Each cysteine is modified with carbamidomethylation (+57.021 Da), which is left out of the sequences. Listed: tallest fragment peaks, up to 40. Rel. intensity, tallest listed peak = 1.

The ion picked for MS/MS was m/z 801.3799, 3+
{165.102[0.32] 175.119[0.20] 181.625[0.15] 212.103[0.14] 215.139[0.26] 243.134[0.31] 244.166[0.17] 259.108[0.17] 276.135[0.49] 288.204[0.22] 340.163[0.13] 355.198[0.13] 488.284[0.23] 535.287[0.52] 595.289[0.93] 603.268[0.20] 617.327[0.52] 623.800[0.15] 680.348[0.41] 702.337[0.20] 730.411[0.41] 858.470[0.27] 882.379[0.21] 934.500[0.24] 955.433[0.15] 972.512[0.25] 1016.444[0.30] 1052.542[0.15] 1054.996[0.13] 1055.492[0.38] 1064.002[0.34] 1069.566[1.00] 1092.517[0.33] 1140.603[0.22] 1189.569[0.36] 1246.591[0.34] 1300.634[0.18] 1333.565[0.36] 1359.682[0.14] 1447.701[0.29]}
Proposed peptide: FQQDDAHIFCAPNQLEAEIR
Conf.: high
Calculated mass: 2401.1121 Da
Error: +2.4 ppm
Intensity explained: 57%
Precursor neutral mass: 2401.118 Da
Ions assigned:
y(9) 1069.566
y(9)^2 535.287
y(5) 617.327
b(2) 276.135
y(6) 730.411
y(18)-17^2 1055.492
b(11) 1333.565
y(18)^2 1064.002
y(12) 1447.701
y(7) 858.470
y(8) 972.512
y(4) 488.284
y(2) 288.204
y(10) 1140.603
y(1) 175.119
y(11) 1300.634
b(2)-17 259.108
y(9)-17 1052.542
b(8) 955.433
int PN 212.103
y(18)-18^2 1054.996
int PNQ 340.163
Probable second peptide in the scan: ELLGPPLGENGFACK, 2+, precursor 801.41. Ions: b(2) 243.134, y(8) 882.379, y(10) 1092.517, y(11) 1189.569, y(12) 1246.591, y(13) 1359.682

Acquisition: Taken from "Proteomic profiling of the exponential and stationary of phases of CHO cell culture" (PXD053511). The specimen is from Cricetulus griseus. Conditions of this sample: strain: CHO-K1GS (non-antibody producing); material: cell pellet; medium: CD FortiCHO with 4 mM L-glutamine; treatment: cycloheximide before harvest; dose: 100 µg/ml for 5 min; time: 96 h (exponential phase). Protein cleavage by trypsin. Fragmentation by HCD; spectra measured on Orbitrap Eclipse.